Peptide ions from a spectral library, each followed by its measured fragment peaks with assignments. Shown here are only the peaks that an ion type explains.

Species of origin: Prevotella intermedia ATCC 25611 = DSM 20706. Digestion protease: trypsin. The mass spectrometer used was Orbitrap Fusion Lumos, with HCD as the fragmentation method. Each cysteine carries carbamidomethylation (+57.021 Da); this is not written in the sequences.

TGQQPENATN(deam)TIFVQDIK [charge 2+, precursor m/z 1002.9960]
129.102 = 12 (y1-H2O);
131.081 = 6 (a2);
147.112 = 21 (y1);
159.076 = 19 (b2);
186.087 = 14 (internal-GQ);
209.092 = 6 (internal-PE-H2O);
227.102 = 10 (internal-PE);
244.093 = 7 (internal-EN);
257.124 = 20 (internal-QQ);
260.196 = 27 (y2);
269.124 = 8 (b3-H2O);
287.135 = 84 (b3);
314.145 = 10 (internal-GQQ);
330.165 = 7 (internal-N(deam)TI);
341.145 = 19 (internal-PEN);
343.160 = 11 (internal-VQD);
357.177 = 6 (internal-QDI);
375.224 = 22 (y3);
398.166 = 15 (b4-NH3);
412.182 = 8 (internal-PENA);
415.193 = 45 (b4);
486.257 = 11 (y4-NH3);
490.228 = 10 (internal-FVQD);
503.282 = 31 (y4);
513.229 = 10 (internal-PENAT);
602.350 = 25 (y5);
749.419 = 49 (y6);
795.901 = 12 (y14^2+);
826.368 = 9 (b8);
850.927 = 21 (y15-H2O^2+);
862.504 = 20 (y7);
963.550 = 50 (y8);
1078.576 = 56 (y9);
1179.624 = 39 (y10);
1250.663 = 29 (y11);
1347.679 = 7 (y12-NH3);
1364.707 = 24 (y12);
1590.797 = 100 (y14)
Confidence: 0.99

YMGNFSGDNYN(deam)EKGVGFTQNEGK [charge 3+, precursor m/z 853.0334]
120.080 = 10 (immonium F);
129.102 = 41 (y1-H2O);
136.075 = 68 (immonium Y);
172.071 = 13 (internal-GN);
204.134 = 18 (y2);
267.116 = 100 (a2);
295.110 = 12 (b2);
303.111 = 14 (internal-MGN);
333.177 = 11 (y3);
352.134 = 11 (b3);
447.219 = 14 (y4);
582.806 = 11 (y11^2+);
676.323 = 15 (y6);
823.396 = 12 (y7);
880.413 = 34 (y8);
929.417 = 19 (y17^2+);
1036.503 = 47 (y10);
1046.460 = 18 (y19^2+);
1131.998 = 22 (y21^2+);
1164.594 = 18 (y11);
1293.639 = 26 (y12);
1408.665 = 21 (y13);
1409.668 = 22 (y13 M+1)
Confidence: 0.90
Close rivals: YMGNFSGDN(deam)YNEKGVGFTQNEGK (0.05)

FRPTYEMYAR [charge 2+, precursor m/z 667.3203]
104.053 = 3 (immonium M);
112.086 = 4 (immonium R-NH3);
120.080 = 22 (immonium F);
136.075 = 16 (immonium Y);
157.108 = 3 (y1-H2O);
158.092 = 7 (y1-NH3);
171.113 = 3 (internal-PT-CO);
175.118 = 35 (y1);
199.107 = 3 (internal-PT);
229.129 = 9 (y2-NH3);
235.107 = 3 (internal-YA);
246.156 = 3 (y2);
287.150 = 84 (b2-NH3);
304.176 = 45 (b2);
392.192 = 5 (y3-NH3);
397.695 = 3 (b6^2+);
463.214 = 3 (b7^2+);
491.213 = 3 (internal-PTYE);
515.736 = 16 (y8^2+);
540.258 = 15 (y4);
585.273 = 6 (y9-NH3^2+);
585.775 = 7 (y9-NH3^2+ M+1);
658.313 = 4 (parent-H2O^2+);
665.341 = 2 (b5);
766.387 = 3 (a6);
794.381 = 17 (b6);
832.364 = 11 (y6);
897.424 = 3 (a7);
925.422 = 18 (b7);
933.410 = 10 (y7);
1012.449 = 4 (y8-H2O);
1013.445 = 4 (y8-NH3);
1030.463 = 100 (y8);
1060.491 = 6 (a8);
1088.484 = 7 (b8);
1089.485 = 7 (b8 M+1);
1131.525 = 10 (a9);
1132.527 = 11 (a9 M+1);
1159.517 = 9 (b9)
Confidence: 0.99